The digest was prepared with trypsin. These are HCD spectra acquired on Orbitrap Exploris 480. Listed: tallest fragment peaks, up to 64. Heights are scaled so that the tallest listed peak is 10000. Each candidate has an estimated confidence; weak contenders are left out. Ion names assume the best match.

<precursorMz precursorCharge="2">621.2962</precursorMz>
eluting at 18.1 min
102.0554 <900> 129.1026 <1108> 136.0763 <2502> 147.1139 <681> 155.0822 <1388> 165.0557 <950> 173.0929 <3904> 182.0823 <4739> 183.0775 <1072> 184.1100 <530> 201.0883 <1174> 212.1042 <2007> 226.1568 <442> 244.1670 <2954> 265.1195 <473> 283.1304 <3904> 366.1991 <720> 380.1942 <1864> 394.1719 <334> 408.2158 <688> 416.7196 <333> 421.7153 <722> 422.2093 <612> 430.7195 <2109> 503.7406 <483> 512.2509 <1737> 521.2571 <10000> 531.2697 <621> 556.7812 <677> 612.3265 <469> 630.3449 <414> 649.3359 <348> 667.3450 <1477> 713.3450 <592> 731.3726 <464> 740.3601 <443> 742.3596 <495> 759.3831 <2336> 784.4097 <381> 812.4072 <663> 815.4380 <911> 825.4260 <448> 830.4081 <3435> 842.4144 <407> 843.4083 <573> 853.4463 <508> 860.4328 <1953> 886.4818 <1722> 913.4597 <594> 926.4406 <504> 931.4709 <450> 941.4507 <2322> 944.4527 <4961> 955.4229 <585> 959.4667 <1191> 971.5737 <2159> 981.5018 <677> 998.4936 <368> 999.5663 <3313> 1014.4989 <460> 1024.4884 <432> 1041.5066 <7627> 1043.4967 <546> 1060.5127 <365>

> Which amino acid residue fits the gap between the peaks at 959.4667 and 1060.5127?
The separation is 101.0460, consistent with threonine (T) at residue mass 101.0477.

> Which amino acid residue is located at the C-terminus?
Tyrosine (Y)

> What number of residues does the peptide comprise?
A total of 10 residues.

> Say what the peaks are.
a1 = 102.0554, imm. Y = 136.0763, a2 = 173.0929, y1 = 182.0823, b2-18 = 183.0775, internal-PN-28 = 184.1100, b2 = 201.0883, internal-PN = 212.1042, y2-18 = 265.1195, y2 = 283.1304, b4-18 = 394.1719, y8-18(2+) = 512.2509, y8(2+) = 521.2571, internal-PNYR = 531.2697, y9(2+) = 556.7812, y5-18 = 649.3359, y5 = 667.3450, b6-18 = 713.3450, internal-PNYRVE = 759.3831, b7-18 = 812.4072, y7-18 = 926.4406, a8 = 931.4709, b8-18 = 941.4507, y7 = 944.4527, b8 = 959.4667, y8-17 = 1024.4884, y8 = 1041.5066, b9 = 1060.5127

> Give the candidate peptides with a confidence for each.
EAPNYRVETY, almost certain

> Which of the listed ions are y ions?
y1, y2, y5, y7, y8 and y9.

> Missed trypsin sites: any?
The missed-cleavage count is 1, with no cut after R6.

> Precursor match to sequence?
m/z calculated: 621.2935. Resulting error: +4.4 ppm.